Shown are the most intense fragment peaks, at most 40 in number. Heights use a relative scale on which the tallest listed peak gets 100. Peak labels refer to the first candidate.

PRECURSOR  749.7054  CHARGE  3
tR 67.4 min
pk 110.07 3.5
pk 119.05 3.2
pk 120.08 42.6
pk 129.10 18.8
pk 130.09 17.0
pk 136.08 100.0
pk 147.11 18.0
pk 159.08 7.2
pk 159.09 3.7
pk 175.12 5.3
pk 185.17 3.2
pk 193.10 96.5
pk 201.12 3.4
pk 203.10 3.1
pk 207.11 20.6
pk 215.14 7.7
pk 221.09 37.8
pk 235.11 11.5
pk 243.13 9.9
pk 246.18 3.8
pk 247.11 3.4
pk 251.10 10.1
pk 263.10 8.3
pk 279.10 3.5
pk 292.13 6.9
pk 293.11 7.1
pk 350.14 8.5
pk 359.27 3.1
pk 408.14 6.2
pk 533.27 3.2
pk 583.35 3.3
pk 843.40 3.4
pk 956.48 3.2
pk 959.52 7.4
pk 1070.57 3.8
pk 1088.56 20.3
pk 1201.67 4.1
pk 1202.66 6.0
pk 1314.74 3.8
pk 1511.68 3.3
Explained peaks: 120.08 immonium F, 129.10 y1-H2O, 130.09 y1-NH3, 136.08 immonium Y, 147.11 y1, 159.08 int AS, 193.10 a2, 207.11 int YA-CO, 215.14 int EL-CO, 221.09 b2, 235.11 int YA, 243.13 int EL, 246.18 y2, 251.10 int DY-CO, 263.10 int FD, 279.10 int DY, 292.13 b3, 293.11 int YE, 350.14 int SFD, 359.27 y3, 408.14 int DYE, 959.52 y8, 1070.57 y9-H2O, 1088.56 y9, 1201.67 y10, 1202.66 y10 isotope, 1314.74 y11
Likeliest peptide: GYASFDYELIEMRPTDLVK, 99%
PTMs: none
Calculated monoisotopic mass: 2246.0929 Da
Precursor mass error: +0.6 ppm
Intensity explained: 92%
Bond coverage: 9 of 18
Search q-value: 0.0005
Observed mass: 2246.094 Da
Residues whose order the peaks leave open: G1-Y2, S4-E8, M12-D16

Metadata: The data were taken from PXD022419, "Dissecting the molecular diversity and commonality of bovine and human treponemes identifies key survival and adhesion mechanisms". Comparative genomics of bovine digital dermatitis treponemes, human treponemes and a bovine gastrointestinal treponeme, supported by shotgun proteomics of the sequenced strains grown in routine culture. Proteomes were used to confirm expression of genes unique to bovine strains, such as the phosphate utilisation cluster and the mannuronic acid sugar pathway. Recorded for this sample: material: cell pellet. Enzymatic digestion was performed using trypsin. Acquisition was done on Q Exactive.